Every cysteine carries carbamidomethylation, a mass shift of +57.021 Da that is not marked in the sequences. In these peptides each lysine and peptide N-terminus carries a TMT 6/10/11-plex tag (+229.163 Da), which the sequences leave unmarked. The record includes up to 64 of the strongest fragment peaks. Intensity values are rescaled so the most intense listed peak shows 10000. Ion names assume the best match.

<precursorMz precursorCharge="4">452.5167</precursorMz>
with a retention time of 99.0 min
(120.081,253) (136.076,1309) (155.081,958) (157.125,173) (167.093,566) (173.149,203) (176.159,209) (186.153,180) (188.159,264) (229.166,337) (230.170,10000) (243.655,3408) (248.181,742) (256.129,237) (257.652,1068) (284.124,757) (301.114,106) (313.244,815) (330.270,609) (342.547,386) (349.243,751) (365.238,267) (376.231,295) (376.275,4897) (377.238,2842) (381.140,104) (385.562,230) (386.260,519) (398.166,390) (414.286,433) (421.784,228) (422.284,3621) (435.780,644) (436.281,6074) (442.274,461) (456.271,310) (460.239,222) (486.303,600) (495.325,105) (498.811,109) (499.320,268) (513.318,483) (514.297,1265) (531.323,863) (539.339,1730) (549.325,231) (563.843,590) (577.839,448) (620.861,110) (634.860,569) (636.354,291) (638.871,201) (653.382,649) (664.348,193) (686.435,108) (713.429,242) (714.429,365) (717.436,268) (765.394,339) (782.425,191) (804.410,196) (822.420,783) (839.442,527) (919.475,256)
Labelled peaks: 376.275 (y_1+ +K), 539.339 (y_2+ +Y), 653.382 (y_3+ +N), 782.425 (y_4+ +E), 839.442 (y_5+ +G), 377.238 (b_1+ +F), 514.297 (b_2+ +H), 257.652 (b_2++), 436.281 (b_3++ +K), 513.318 (b_5++ +PG), 342.547 (b_5+++), 577.839 (b_6++ +E), 385.562 (b_6+++), 634.860 (b_7++ +N), 636.354 (y_3-NH3+), 765.394 (y_4-NH3+), 822.420 (y_5-NH3+), 919.475 (y_6-NH3+), 460.239 (y_6-NH3++), 638.871 (y_7-NH3++), 349.243 (a_1+), 486.303 (a_2+), 155.081 (int PG), 284.124 (int PGE), 301.114 (int GEN), 398.166 (int PGEN), 495.325 (int HK), 120.081 (imm. F), 136.076 (imm. Y), 230.170 (cleaved tag)
Match: FHKPGENYK
Probability: 99%
Alternative assignments: -
Mods: only the fixed ones | Elemental formula: C76[13C]12H134N17[15N]3O20 | Calculated monoisotopic mass: 1806.0397 Da | Precursor error: -1.1 ppm | Backbone bonds with an ion: 8 of 8 | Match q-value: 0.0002 | Protein match: Glutamine--tRNA ligase (QARS1, P47897) | Location: 231-239 | Precursor neutral mass: 1806.038 Da | Order taken from the database: none

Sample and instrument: Source organism: Homo sapiens. The digest was prepared with trypsin. Precursors were fragmented using HCD; instrument: Q Exactive.